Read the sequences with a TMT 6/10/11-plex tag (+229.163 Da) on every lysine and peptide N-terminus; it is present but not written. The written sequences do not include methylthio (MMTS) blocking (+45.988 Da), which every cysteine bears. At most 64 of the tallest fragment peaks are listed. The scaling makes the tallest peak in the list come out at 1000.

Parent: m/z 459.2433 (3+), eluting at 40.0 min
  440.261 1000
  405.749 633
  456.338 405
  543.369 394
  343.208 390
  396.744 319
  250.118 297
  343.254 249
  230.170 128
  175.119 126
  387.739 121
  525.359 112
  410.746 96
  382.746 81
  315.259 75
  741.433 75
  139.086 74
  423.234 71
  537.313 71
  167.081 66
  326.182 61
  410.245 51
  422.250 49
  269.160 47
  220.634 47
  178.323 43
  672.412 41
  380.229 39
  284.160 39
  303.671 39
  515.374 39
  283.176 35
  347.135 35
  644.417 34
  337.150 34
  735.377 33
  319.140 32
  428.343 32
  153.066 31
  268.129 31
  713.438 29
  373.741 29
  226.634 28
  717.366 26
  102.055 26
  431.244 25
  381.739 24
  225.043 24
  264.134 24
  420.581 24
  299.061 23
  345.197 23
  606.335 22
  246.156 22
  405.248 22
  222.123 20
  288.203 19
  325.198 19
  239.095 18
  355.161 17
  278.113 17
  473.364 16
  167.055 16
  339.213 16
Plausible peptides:
1) ILSES(ph)PPPAR (99%)
Mods: phosphorylation on S5
Elemental formula: C55[13C]4H100N14[15N]O20P
Calculated monoisotopic mass: 1374.7111 Da
Intensity explained: 59%
Backbone bonds with an ion: 9 of 9
Taxon: Mus musculus
Residues the ladder does not order: none
Fragment annotation: y1 +R 175.12; y2 +A 246.16; y3 +P 343.21; y4 +P 440.26; y4^2+ 220.63; y5 +P 537.31; y5^2+ 269.16; b1 +I 343.25; b2 +L 456.34; b3 +S 543.37; b4 +E 672.41; y3-H2O 325.20; y3-NH3 326.18; y4-H2O 422.25; y4-NH3 423.23; y6-H3PO4 606.34; y6-H3PO4^2+ 303.67; y7-H3PO4 735.38; b3-H2O 525.36; b5-H3PO4 741.43; a1 315.26; a2 428.34; a3 515.37; a4 644.42; E immonium 102.06; intact tag 230.17

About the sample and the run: The specimen is from Mus musculus. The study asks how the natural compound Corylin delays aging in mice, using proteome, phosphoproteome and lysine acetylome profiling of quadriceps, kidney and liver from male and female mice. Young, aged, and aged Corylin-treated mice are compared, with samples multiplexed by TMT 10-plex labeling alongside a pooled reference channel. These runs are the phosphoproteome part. Experimental condition: strain: C57BL/6J; material: quadriceps muscle; extract: TiO2 phosphopeptide enrichment (acetyl-lysine flow-through); sex: female; mixed groups: young, aged, aged + Corylin, pooled reference. Digestion enzyme: trypsin. Recorded on Orbitrap Fusion Lumos.